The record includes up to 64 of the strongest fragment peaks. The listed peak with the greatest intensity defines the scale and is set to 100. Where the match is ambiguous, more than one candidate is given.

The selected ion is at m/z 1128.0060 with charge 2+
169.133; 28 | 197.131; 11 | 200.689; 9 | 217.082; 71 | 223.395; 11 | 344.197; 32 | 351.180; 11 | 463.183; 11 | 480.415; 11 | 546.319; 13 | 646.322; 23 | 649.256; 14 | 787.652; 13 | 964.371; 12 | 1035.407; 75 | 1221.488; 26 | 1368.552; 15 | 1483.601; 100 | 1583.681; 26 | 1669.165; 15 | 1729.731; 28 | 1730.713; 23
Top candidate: SELPVFVDFWAEWC[Carbamidomethyl]GPC[Carbamidomethyl]R
Certainty: probable
Modifications: carbamidomethylation on C14 and carbamidomethylation on C17 | Theoretical neutral mass: 2253.9976 Da | Precursor mass error: -0.1 ppm | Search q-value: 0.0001
Peak annotations: y5 at 649.256, y7 at 964.371, y8 at 1035.407, y9 at 1221.488, y10 at 1368.552, y11 at 1483.601, y13 at 1729.731, b2 at 217.082, int. PVF at 344.197

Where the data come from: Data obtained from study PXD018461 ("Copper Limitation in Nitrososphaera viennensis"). Taxon: Nitrososphaera viennensis EN76. Sample details: strain: EN76; material: cells; treatment: copper limitation (TETA chelator); time: 13 days; extract: TRIzol protein extract. The peptides result from digestion with trypsin. The peptides were measured on Q Exactive Plus. Fragments with a clear isotope pattern were recalculated as singly charged ions.